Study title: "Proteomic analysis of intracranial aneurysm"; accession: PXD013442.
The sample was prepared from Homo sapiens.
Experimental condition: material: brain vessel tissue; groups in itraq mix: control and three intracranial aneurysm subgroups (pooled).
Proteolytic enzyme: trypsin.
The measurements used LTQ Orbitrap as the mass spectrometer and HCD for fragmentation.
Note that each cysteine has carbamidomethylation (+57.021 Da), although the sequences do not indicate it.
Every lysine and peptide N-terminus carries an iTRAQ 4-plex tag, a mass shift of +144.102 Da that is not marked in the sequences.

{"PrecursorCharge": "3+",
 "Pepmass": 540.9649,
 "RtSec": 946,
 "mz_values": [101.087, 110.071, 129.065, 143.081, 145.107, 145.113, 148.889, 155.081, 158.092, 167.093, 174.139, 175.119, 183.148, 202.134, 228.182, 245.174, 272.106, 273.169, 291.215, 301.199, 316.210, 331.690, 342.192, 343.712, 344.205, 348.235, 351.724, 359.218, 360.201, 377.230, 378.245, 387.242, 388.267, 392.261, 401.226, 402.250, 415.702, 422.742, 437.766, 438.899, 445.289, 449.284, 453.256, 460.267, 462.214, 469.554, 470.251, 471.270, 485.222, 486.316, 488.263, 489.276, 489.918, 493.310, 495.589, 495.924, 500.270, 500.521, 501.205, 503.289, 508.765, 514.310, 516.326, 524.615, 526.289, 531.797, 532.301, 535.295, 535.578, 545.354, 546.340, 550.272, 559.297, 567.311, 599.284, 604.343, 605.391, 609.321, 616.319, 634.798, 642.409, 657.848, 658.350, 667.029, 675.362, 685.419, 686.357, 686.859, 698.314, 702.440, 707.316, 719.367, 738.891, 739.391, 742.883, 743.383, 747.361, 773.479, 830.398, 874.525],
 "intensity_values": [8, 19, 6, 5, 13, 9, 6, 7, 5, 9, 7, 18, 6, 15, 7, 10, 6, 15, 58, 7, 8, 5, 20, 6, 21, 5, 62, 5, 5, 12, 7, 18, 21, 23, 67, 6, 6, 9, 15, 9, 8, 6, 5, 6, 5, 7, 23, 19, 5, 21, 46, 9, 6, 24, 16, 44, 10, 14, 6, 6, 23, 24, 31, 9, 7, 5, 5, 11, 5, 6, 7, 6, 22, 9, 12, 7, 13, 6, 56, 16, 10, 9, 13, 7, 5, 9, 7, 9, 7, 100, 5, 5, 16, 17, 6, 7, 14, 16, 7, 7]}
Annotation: 175.12 -> y1 | 605.39 -> y4 | 702.44 -> y5 | 351.72 -> y5(2+) | 773.48 -> y6 | 387.24 -> y6(2+) | 874.53 -> y7 | 437.77 -> y7(2+) | 503.29 -> y8(2+) | 531.80 -> y9(2+) | 567.31 -> y10(2+) | 202.13 -> b1 | 273.17 -> b2 | 360.20 -> b3 | 488.26 -> b4 | 559.30 -> b5 | 616.32 -> b6 | 747.36 -> b7 | 158.09 -> y1-NH3 | 685.42 -> y5-NH3 | 342.19 -> b3-H2O | 470.25 -> b4-H2O | 830.40 -> b8-H2O | 174.14 -> a1 | 245.17 -> a2 | 460.27 -> a4 | 719.37 -> a7 | 535.30 -> prec-NH3(3+) | 532.30 -> y9(2+) isotope
Candidate: GASQAGMTAPGTKR
Reliability: confident, 99%
PTMs: only the fixed ones | Chemical formula: C61[13C]6H117N21[15N]2O21S | Calculated monoisotopic mass: 1619.8657 Da | Backbone bonds with an ion: 11 of 13 | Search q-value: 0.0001 | Organism: Homo sapiens | Neutral mass: 1619.873 Da